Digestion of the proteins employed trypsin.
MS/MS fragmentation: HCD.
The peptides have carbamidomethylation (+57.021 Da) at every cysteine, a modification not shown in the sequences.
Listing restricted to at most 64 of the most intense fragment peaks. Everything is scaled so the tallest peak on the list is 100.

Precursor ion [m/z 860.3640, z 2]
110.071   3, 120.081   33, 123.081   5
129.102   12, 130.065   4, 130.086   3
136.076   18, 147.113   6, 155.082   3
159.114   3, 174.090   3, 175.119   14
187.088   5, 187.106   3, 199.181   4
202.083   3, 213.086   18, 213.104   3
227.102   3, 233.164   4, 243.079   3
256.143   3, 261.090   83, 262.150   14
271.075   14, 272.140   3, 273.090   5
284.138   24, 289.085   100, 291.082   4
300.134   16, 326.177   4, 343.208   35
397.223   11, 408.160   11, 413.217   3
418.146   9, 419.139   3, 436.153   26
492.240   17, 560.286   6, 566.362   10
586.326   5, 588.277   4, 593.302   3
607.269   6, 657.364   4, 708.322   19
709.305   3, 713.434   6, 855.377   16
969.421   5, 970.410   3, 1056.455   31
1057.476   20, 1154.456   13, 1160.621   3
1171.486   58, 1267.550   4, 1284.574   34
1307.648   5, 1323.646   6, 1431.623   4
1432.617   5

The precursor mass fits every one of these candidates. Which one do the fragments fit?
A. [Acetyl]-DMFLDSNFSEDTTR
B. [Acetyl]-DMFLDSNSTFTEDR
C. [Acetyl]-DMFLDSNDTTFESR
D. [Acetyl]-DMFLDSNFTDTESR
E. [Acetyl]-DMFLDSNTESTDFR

The answer is D. How many b and y ions match? 11 for A, 9 for B, 10 for C, 13 for D and 9 for E.

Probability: 99%
Annotated peaks: 120.081 immonium F, 175.119 y1, 202.083 internal SN, 261.090 a2, 262.150 y2, 271.075 b2-H2O, 289.085 b2, 408.160 a3, 418.146 b3-H2O, 436.153 b3, 492.240 y4, 607.269 y5, 708.322 y6, 855.377 y7, 969.421 y8, 1056.455 y9, 1154.456 y10-NH3, 1171.486 y10, 1267.550 y11-NH3, 1284.574 y11, 1431.623 y12, 1432.617 y12 iso1